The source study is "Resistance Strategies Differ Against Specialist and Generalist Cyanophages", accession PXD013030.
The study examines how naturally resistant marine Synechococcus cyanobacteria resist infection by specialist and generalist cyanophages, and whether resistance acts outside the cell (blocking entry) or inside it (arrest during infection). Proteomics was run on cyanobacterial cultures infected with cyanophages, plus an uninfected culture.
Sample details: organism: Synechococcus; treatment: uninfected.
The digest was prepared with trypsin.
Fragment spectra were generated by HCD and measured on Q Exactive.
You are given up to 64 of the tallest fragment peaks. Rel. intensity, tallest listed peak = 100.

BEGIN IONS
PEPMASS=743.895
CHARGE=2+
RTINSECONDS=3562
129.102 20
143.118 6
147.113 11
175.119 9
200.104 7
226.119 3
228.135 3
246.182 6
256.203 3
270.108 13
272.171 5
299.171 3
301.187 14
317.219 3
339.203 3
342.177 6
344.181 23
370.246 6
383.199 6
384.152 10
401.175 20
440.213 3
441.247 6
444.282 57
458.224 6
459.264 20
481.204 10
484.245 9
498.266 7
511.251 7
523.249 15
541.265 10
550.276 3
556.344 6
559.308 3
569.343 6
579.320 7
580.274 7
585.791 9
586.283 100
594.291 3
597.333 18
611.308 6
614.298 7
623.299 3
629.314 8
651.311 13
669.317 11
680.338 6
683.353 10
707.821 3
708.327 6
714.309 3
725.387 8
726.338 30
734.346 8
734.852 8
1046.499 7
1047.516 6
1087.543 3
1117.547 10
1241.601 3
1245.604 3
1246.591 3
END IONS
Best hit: KLQAGEDSGAAAAAVK
Confidence: 0.90
Modifications: none
Chemical formula: C62H107N19O23
Calculated monoisotopic mass: 1485.7787 Da
Share of listed intensity explained: 15%
Bonds covered: 7 of 15
Precursor neutral mass: 1485.775 Da
Fragment ions: y1+ at 147.113 | y2+ at 246.182 | y3+ at 317.219 | y12+ at 1046.499 | y13+ at 1117.547 | y14+ at 1245.604 | y14++ at 623.299 | b3+ at 370.246 | b12++ at 550.276 | b13++ at 585.791 | b14+ at 1241.601 | y1-H2O+ at 129.102 | y14-H2O++ at 614.298 | b12-H2O++ at 541.265